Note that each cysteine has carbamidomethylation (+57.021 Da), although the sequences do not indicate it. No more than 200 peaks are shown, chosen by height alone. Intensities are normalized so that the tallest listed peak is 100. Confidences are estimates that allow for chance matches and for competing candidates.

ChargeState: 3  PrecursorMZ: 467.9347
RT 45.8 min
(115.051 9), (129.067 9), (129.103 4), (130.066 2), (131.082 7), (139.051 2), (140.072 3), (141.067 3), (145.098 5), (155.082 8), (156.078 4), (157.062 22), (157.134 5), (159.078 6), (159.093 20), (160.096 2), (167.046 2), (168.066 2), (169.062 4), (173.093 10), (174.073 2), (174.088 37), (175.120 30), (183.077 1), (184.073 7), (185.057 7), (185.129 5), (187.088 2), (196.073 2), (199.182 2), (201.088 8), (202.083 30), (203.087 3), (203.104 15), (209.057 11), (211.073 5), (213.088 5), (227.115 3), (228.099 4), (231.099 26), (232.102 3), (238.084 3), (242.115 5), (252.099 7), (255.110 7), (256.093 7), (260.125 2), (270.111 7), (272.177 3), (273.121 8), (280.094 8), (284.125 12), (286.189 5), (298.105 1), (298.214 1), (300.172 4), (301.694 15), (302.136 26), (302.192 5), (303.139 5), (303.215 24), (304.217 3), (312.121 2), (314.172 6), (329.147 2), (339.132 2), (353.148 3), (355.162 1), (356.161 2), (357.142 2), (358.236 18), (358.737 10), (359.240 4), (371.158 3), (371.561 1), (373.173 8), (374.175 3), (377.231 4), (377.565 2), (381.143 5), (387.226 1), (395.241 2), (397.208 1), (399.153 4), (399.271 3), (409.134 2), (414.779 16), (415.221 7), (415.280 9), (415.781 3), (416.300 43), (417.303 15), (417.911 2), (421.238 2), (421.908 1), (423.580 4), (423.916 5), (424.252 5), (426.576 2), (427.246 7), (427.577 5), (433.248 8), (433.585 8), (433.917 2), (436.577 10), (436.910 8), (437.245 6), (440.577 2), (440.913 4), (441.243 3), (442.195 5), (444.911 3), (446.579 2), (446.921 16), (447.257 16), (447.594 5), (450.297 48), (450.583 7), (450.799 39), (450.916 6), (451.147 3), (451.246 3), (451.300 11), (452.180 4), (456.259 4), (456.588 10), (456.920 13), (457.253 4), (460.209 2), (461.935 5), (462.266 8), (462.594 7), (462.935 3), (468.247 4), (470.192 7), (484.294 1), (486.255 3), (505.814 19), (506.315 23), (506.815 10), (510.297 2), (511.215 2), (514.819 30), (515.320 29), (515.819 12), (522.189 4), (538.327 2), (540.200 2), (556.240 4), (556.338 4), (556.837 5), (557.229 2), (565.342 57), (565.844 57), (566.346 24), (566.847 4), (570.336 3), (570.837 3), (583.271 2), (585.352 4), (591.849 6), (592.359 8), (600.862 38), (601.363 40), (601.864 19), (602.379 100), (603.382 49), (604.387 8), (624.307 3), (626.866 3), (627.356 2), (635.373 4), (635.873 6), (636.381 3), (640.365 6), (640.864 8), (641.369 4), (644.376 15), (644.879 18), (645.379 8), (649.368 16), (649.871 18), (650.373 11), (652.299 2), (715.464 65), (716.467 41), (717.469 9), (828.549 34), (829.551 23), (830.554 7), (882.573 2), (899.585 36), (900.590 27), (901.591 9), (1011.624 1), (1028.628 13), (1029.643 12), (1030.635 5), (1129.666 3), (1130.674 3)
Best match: NSATEALLWLKR 99%
Mods: none; Elemental formula: C63H104N18O18; Monoisotopic mass: 1400.7776 Da; Matched intensity: 74%
Labelled peaks: 131.082 SA-CO internal, 141.067 SA-H2O internal, 145.098 AT-CO internal, 155.082 AT-H2O internal, 157.134 AL-CO internal, 159.078 SA internal, 159.093 imm. W, 160.096 imm. W M+1, 173.093 AT internal, 174.088 a2, 175.120 y1, 183.077 EA-H2O internal, 184.073 b2-H2O, 185.057 b2-NH3, 185.129 AL internal, 201.088 EA internal, 202.083 b2, 203.087 b2 M+1, 203.104 TE-CO internal, 213.088 TE-H2O internal, 231.099 TE internal, 232.102 TE internal M+1, 242.115 SAT-H2O internal, 255.110 b3-H2O, 256.093 b3-NH3, 260.125 SAT internal, 272.177 LW-CO internal, 273.121 b3, 284.125 ATE-H2O internal, 286.189 y2-NH3, 298.214 ALL internal, 300.172 LW internal, 301.694 y4++, 302.136 ATE internal, 303.139 ATE internal M+1, 303.215 y2, 304.217 y2 M+1, 314.172 EAL internal, 356.161 b4-H2O, 357.142 b4-NH3, 358.236 y5++, 358.737 y5++ M+1, 359.240 y5++ M+2, 373.173 ATEA internal, 374.175 ATEA internal M+1, 377.231 y9+++, 377.565 y9+++ M+1, 399.271 y3-NH3, 414.779 y6++, 415.221 TEAL internal, 415.280 y6++ M+1, 415.781 y6++ M+2, 416.300 y3, 417.303 y3 M+1, 450.297 y7++, 450.799 y7++ M+1, 461.935 parent-H2O+++, 484.294 ALLW internal, 505.814 y8-H2O++, 506.315 y8-H2O++ M+1, 506.815 y8-H2O++ M+2, 514.819 y8++, 515.320 y8++ M+1, 515.819 y8++ M+2, 556.240 b6-H2O, 556.338 y9-H2O++, 556.837 y9-H2O++ M+1, 565.342 y9++, 565.844 y9++ M+1, 566.346 y9++ M+2, 566.847 y9++ M+3, 585.352 y4-NH3, 600.862 y10++, 601.363 y10++ M+1, 601.864 y10++ M+2, 602.379 y4, 603.382 y4 M+1, 604.387 y4 M+2, 635.373 y11-H2O++, 644.376 y11++, 644.879 y11++ M+1, 645.379 y11++ M+2, 715.464 y5, 716.467 y5 M+1, 717.469 y5 M+2, 828.549 y6, 829.551 y6 M+1, 830.554 y6 M+2, 899.585 y7, 900.590 y7 M+1, 901.591 y7 M+2, 1028.628 y8

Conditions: Source species: Homo sapiens. Enzyme used for proteolysis: trypsin. Ion dissociation was performed by HCD.